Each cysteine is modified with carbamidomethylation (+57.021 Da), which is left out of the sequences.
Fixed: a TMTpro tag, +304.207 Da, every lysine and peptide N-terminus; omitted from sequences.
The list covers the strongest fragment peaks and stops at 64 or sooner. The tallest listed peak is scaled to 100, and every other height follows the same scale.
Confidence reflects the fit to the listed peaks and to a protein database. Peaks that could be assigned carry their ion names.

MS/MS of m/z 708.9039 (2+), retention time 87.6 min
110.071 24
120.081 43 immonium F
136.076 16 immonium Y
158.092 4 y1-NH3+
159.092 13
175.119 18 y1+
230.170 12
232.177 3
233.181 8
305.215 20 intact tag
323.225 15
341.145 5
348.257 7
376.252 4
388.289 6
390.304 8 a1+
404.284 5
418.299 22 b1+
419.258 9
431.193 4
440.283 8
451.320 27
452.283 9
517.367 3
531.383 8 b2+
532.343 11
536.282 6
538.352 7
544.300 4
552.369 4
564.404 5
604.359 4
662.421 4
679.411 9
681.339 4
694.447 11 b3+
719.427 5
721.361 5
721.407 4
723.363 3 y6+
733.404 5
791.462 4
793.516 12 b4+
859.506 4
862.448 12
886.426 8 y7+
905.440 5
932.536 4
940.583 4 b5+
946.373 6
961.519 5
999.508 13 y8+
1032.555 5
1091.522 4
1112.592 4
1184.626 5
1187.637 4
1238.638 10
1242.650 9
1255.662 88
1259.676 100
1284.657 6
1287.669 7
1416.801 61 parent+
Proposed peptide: LLYVFACAR
Probability correct: 0.99
PTMs: only the fixed ones | Elemental formula: C60[13C]7H106N14[15N]2O15S | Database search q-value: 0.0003 | Protein: RCG53787 (Pdcd2l, A6JA87) | Taxon: Rattus norvegicus | Observed mass: 1415.793 Da | Order not shown by the fragments: A6-A8

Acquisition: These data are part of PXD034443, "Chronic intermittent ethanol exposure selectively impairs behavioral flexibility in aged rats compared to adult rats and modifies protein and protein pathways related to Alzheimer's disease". This one is from Rattus norvegicus. Cleaved with trypsin. The mass spectrometer was Q Exactive HF.